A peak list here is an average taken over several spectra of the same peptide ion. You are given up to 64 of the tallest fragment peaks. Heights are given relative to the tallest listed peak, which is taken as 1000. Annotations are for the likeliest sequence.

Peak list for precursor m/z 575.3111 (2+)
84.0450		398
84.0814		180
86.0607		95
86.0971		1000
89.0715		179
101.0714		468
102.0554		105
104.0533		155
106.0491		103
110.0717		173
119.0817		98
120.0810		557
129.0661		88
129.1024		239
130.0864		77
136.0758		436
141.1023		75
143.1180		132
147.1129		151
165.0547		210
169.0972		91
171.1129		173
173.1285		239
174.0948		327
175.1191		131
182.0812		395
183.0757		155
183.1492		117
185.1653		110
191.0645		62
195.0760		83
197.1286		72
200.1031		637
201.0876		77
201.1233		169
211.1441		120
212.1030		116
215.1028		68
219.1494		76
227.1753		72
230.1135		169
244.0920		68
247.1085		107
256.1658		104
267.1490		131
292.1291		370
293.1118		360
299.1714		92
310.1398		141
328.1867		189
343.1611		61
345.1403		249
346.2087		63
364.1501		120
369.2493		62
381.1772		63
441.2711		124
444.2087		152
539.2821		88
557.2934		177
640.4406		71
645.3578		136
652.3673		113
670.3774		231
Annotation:
y1+: 182.0812
y2+: 310.1398
y3+: 381.1772
b2+: 230.1135
b3+: 345.1403
b4+: 444.2087
b5+: 557.2934
b6+: 670.3774
y2-H2O+: 292.1291
y2-NH3+: 293.1118
y3-NH3+: 364.1501
b2-H2O+: 212.1030
b5-H2O+: 539.2821
b6-H2O+: 652.3673
int. VAQ: 299.1714
int. DVL: 328.1867
int. QDV: 343.1611
int. DVLL: 441.2711
immonium Q-NH3: 84.0450
immonium L/I: 86.0971
immonium Q: 101.0714
immonium Y: 136.0758
Candidate: TQDVLLVAQY, probability 99%
Calculated mass: 1148.6077 Da
Explained intensity: 47%
Species: Escherichia coli
Residues the ladder does not order: T1-Q2

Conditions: Derived from Escherichia coli. These are HCD spectra.